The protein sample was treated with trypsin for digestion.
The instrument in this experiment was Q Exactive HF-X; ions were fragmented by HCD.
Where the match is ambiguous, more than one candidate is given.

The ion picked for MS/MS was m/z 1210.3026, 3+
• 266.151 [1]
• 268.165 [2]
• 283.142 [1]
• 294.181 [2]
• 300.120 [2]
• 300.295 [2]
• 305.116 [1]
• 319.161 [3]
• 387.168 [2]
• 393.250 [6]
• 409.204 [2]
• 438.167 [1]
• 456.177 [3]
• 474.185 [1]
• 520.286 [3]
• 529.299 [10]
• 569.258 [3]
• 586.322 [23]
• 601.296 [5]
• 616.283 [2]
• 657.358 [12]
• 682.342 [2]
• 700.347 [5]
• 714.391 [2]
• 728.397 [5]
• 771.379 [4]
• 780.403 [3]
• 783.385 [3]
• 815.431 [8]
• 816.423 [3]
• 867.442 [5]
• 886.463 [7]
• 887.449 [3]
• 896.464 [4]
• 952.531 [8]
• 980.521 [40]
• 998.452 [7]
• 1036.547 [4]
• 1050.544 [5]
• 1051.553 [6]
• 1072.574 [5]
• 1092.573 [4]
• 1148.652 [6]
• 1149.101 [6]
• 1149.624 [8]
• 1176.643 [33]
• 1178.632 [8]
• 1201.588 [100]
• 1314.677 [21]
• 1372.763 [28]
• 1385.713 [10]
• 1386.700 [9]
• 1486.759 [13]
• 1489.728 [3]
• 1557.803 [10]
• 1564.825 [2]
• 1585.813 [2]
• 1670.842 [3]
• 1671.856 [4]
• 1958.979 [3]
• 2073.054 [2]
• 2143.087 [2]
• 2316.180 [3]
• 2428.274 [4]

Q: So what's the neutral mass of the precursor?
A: 3627.886 Da [(m/z − 1.00728) × 3].

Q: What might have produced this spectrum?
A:
#1 LRYSPYSIPVPVPDSSSLLATALPSMASAAGPLDGK: 0.99

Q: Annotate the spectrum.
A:
1201.588,y13
980.521,b8
1176.643,b10
1372.763,b12
586.322,y6
1314.677,y14
1486.759,y16
657.358,y7
1557.803,y17
529.299,y5
1385.713,y15
815.431,y9
952.531,a8
886.463,y10
1148.652,a10
1149.101,b22-18^2
393.250,int(PVPV)
601.296,y13^2
728.397,y8
867.442,b7
1036.547,b19^2
1671.856,b15
319.161,y3
780.403,b6
520.286,b4
294.181,int(PVP)
268.165,int(GPL)
387.168,int(PSMA)
2143.087,y23-17
300.120,int(PDS)
474.185,int(PDSSS)

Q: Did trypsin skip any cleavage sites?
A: Missed cleavages: 1; C-terminal to R2.

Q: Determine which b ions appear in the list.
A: b4, b6, b7, b8, b10, b12, b15 and b19.

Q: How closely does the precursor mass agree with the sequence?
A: The error is 0.0 ppm relative to the theoretical m/z of 1210.3026.